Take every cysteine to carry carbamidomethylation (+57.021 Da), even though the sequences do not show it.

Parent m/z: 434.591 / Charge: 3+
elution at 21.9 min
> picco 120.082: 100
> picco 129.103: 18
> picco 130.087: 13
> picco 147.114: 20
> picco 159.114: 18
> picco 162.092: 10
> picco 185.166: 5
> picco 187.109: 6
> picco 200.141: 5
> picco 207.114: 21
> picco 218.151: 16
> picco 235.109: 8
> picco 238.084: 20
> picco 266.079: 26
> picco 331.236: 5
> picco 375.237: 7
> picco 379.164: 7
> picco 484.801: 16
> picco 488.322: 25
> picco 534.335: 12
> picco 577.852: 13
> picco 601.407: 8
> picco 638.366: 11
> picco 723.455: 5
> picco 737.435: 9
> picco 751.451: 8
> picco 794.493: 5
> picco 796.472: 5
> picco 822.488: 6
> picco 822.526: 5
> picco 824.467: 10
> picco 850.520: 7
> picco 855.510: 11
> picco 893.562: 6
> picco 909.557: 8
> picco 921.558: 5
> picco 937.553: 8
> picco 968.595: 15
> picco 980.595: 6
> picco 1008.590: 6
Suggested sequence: FSVIDRPGVLAK
ID confidence: 0.99
Close rivals: nothing close
Modifications: none; Calculated monoisotopic mass: 1300.7503 Da; Bonds covered: 7 of 11; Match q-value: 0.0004; From protein: Homoserine dehydrogenase (hom, Q1Q4Z4); Position in protein: 356-367; Species: Kuenenia stuttgartiensis
Fragment annotation: 147.114: y1 +K; 218.151: y2 +A; 331.236: y3 +L; 855.510: y8; 968.595: y9 +I; 484.801: y9 2+; 534.335: y10 2+ +V; 577.852: y11 2+ +S; 235.109: b2 +FS; 129.103: y1-H2O; 130.087: y1-NH3; 200.141: y2-H2O; 723.455: y7-NH3; 207.114: a2; 159.114: SV-CO internal; 187.109: SV internal; 120.082: imm(F)

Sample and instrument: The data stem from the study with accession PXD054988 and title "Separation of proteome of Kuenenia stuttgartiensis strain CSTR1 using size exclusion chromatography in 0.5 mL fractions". Taxon: Candidatus Kuenenia stuttgartensis. Digestion of the proteins employed trypsin. Instrument: Orbitrap Fusion (fragmentation by HCD).